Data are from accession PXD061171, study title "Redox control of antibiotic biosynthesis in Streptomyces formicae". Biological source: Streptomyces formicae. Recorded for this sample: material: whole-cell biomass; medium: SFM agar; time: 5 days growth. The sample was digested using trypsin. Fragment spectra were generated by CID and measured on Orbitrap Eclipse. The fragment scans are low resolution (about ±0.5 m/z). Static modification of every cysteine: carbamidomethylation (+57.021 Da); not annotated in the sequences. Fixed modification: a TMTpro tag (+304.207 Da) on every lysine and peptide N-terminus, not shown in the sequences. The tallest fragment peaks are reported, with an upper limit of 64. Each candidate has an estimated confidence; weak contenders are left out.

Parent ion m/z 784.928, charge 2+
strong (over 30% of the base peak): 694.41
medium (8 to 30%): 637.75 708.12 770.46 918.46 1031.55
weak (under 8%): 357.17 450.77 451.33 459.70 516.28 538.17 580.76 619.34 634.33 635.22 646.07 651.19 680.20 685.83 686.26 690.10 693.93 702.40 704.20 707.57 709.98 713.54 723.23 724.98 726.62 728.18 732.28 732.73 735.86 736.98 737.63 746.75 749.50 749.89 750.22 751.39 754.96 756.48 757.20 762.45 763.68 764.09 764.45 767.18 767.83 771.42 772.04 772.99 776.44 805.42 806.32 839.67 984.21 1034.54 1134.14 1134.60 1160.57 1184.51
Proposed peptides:
1) EAAQTLLENLY [0.90]
PTMs: only the fixed ones
Share of listed intensity explained: 12%
Bond coverage: 4 of 10
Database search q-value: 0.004
Protein match: DNA-directed RNA polymerase subunit beta (rpoB, A0A291QE99)
Residues: 278-288
Peptide ends: one end was not made by the enzyme
Residues whose order the peaks leave open: E1-T5, N9-Y11
Matched peaks:
y4 538.17
y5-NH3 634.33
y5 651.19
b4-H2O 686.26
b5 805.42
b6 918.46
b7 1031.55
b8 1160.57